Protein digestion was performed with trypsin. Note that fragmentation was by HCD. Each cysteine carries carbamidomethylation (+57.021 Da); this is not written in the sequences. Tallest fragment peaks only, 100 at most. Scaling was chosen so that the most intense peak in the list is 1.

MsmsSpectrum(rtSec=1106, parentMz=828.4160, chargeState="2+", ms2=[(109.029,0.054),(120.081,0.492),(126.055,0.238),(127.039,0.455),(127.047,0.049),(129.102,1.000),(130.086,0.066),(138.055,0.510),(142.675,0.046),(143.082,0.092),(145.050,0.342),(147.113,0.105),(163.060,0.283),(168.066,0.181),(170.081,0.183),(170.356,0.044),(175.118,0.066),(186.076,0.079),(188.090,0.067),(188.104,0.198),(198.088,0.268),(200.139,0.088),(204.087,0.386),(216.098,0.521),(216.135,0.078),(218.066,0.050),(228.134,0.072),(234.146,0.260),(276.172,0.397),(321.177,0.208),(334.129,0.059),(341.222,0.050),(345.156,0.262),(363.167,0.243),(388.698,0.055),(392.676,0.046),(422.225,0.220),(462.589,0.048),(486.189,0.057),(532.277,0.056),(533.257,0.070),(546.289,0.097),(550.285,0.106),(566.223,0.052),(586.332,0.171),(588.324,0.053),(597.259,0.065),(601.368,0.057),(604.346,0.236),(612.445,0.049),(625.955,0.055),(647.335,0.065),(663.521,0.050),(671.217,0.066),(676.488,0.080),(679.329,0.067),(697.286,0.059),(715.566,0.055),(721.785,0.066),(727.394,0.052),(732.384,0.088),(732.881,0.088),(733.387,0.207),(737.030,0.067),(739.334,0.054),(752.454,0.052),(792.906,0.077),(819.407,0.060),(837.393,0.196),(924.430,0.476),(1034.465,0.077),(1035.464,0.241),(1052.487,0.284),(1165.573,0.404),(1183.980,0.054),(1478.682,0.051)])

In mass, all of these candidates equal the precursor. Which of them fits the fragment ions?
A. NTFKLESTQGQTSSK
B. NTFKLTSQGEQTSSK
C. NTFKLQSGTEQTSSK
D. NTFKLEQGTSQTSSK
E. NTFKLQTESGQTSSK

The answer is C, NTFKLQSGTEQTSSK. Ion types: b and y; matched: 12 for A, 12 for B, 14 for C, 12 for D and 12 for E.

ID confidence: high, 99%
Assigned peaks: 147.113 -> y1 | 234.146 -> y2 | 321.177 -> y3 | 422.225 -> y4 | 550.285 -> y5 | 679.329 -> y6 | 837.393 -> y8 | 924.430 -> y9 | 1052.487 -> y10 | 1165.573 -> y11 | 647.335 -> y12^2+ | 216.098 -> b2 | 363.167 -> b3 | 604.346 -> b5 | 129.102 -> y1-18 | 130.086 -> y1-17 | 216.135 -> y2-18 | 532.277 -> y5-18 | 533.257 -> y5-17 | 1035.464 -> y10-17 | 198.088 -> b2-18 | 345.156 -> b3-18 | 586.332 -> b5-18 | 188.104 -> a2 | 819.407 -> parent-18^2+ | 276.172 -> internal FK | 120.081 -> immonium F